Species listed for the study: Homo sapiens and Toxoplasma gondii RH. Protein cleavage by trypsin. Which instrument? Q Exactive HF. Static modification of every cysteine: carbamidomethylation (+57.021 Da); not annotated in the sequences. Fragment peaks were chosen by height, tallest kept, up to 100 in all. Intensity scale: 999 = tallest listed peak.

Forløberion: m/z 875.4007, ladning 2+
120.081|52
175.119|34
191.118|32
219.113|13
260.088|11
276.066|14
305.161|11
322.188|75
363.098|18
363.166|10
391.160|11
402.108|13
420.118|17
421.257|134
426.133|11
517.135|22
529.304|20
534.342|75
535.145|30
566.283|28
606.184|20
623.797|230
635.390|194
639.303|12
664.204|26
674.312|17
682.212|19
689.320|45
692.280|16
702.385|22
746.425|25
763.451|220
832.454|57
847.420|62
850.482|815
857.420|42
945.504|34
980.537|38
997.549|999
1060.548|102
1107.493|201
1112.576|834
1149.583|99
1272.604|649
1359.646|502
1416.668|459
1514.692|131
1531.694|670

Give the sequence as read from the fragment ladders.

A precursor at m/z 875.4007 with charge 2+ means a neutral mass of 1748.787 Da.

In the y series, reading runs from the C-terminus and begins at water plus a proton (19.018):
y1 175.119: +156.101 = R
y2 322.188: +147.069 = F
y3 421.257: +99.069 = V
y4 534.342: +113.085 = L/I
y5 635.390: +101.048 = T
y6 763.451: +128.061 = Q
y7 850.482: +87.031 = S
y8 997.549: +147.067 = F
y9 1112.576: +115.027 = D
y10 1272.604: +160.028 = C(+57.02)
y11 1359.646: +87.042 = S
y12 1416.668: +57.022 = G
y13 1531.694: +115.026 = maybe D
Beyond the last y ion, up to the whole peptide (MH+): 218.10 = a gap that may be A + F (this step gives no order)

b ladder, starting at 1.007 for a proton, read from the N-terminus:
b2 219.113: +218.106 = a gap that may be A + F (this step gives no order)
b4 391.160: +172.047 = a gap that may be D + G (this step gives no order)

Partial sequence: (218.106 Da)(115.026 Da)GSCDFSQTLVFR. Read L as L or I.

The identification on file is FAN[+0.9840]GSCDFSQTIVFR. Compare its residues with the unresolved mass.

Gap 218.106 -> FA (218.106)
Gap 115.026 -> N[+0.9840] (115.027)
Whole peptide: calculated 1748.783 Da, measured 1748.787.

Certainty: 0.99
Peak assignments:
  175.119 y1
  322.188 y2
  421.257 y3
  534.342 y4
  635.390 y5
  763.451 y6
  850.482 y7
  997.549 y8
  1112.576 y9
  1272.604 y10
  1359.646 y11
  1416.668 y12
  1531.694 y13
  219.113 b2
  391.160 b4
  305.161 y2-NH3
  746.425 y6-NH3
  191.118 a2
  363.166 a4
  260.088 int. N[+0.9840]GS
  276.066 int. CD
  363.098 int. SCD
  420.118 int. N[+0.9840]GSC
  120.081 immonium F